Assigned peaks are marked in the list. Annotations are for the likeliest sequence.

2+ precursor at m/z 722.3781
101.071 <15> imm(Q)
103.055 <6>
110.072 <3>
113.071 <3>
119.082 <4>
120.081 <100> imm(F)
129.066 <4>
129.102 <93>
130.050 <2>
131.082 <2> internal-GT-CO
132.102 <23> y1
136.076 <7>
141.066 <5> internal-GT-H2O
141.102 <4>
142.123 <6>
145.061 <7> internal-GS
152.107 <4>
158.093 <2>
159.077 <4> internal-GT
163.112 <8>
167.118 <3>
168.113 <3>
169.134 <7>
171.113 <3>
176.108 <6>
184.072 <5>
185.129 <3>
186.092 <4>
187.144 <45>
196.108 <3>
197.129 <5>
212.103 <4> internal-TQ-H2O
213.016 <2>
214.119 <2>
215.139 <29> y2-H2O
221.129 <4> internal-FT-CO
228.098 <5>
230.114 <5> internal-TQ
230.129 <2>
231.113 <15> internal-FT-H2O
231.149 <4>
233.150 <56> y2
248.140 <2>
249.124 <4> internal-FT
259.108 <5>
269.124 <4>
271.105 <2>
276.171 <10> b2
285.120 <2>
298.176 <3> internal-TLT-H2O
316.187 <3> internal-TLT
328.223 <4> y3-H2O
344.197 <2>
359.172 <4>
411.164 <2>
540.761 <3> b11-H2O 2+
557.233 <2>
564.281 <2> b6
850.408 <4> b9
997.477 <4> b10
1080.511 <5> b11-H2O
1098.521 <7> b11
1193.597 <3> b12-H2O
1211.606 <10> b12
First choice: FKGSGSGTQFTLTI [confident, 99%]
Modified residues: none
Chemical formula: C65H102N16O21
Calculated mass: 1442.7405 Da
Mass error: +0.8 ppm
Explained intensity: 55%
Cleavages seen: 7 of 13
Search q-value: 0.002
Measured neutral mass: 1442.742 Da
Specificity: one end was not made by the enzyme

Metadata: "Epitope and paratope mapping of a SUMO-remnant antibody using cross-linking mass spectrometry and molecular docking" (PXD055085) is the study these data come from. The biological source of the sample is Oryctolagus sp. 'Rabbit_OD'. Conditions of this sample: material: purified SUMO-remnant antibody; dose: 1 µg antibody; extract: trypsin digest. enzyme=trypsin. Dissociation method: HCD.